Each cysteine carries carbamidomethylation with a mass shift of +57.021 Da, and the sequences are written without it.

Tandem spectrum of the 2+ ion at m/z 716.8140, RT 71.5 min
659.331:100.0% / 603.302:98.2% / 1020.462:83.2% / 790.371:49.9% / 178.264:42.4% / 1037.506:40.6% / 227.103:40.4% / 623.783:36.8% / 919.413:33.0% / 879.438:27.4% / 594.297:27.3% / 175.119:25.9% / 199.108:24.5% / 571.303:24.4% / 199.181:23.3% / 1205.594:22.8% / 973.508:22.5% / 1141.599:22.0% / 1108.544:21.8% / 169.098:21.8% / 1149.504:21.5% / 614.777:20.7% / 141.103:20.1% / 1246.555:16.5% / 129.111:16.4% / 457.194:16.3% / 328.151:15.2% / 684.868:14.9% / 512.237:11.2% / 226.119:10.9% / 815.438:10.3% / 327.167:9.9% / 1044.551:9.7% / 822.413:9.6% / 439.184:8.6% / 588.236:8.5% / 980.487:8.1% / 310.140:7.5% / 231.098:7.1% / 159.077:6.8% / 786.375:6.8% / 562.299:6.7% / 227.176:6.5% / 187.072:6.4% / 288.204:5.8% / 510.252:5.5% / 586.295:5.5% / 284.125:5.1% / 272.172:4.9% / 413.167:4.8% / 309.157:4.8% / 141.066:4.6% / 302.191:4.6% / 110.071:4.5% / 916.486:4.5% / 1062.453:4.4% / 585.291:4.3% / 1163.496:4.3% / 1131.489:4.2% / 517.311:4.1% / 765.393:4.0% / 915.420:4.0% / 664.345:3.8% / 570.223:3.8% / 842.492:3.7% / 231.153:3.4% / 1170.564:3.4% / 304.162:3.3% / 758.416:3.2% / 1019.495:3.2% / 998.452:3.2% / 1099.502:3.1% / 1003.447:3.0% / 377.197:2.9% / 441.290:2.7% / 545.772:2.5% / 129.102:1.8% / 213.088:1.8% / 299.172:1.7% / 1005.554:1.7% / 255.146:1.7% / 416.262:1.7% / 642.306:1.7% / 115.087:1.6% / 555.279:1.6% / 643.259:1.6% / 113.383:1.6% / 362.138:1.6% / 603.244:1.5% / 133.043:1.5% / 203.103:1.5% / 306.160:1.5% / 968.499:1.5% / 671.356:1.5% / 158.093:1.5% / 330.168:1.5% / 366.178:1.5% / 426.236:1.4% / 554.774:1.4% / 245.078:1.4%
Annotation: y1 +R = 175.12, y2 +M = 306.16, y3 +A = 377.20, y6 +PNA = 659.33, y6^2+ = 330.17, y7 +M = 790.37, y8 +E = 919.41, y9 +T = 1020.46, y10 +E = 1149.50, y11 +P = 1246.56, y11^2+ = 623.78, b2 +GE = 187.07, b3 +P = 284.13, b4 +E = 413.17, b6 +TE = 643.26, y1-17 = 158.09, y6-17 = 642.31, y10-18 = 1131.49, y11-18^2+ = 614.78, a2 = 159.08, internal PET-18 = 310.14, internal PET = 328.15, internal TEM = 362.14, internal EPET = 457.19, internal PETEM = 588.24
Plausible peptides:
1. GEPETEMPNAAMR | 0.99
Elemental formula: C57H93N17O22S2; Explained intensity: 39%; Backbone bonds with an ion: 9 of 12; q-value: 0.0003
Another precursor seems to contribute: LIPAGTGGTM[Oxidation]TQIR, 2+, precursor 716.39. Ions: b2 = 227.18, y2 = 288.20, y3 = 416.26, y4 = 517.31, y5 = 664.35, y6 = 765.39, y7 = 822.41, y8 = 879.44, y9 = 980.49, y10 = 1037.51, y11 = 1108.54, y12 = 1205.59

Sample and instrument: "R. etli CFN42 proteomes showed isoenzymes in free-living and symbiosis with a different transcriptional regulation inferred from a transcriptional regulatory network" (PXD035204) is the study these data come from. The sample originates from Rhizobium etli CFN 42. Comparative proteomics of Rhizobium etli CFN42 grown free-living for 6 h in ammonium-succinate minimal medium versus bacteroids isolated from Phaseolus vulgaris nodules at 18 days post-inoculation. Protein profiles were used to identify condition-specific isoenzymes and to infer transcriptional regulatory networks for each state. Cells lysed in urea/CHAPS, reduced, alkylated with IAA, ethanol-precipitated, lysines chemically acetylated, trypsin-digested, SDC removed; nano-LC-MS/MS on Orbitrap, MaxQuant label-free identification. Recorded for this sample: strain: CFN42; material: free-living cells; setting: free-living culture; time: 6 h growth; medium: minimal medium with ammonium chloride and succinate. Proteins were subjected to digestion with trypsin. Acquisition details: instrument LTQ, fragmentation HCD.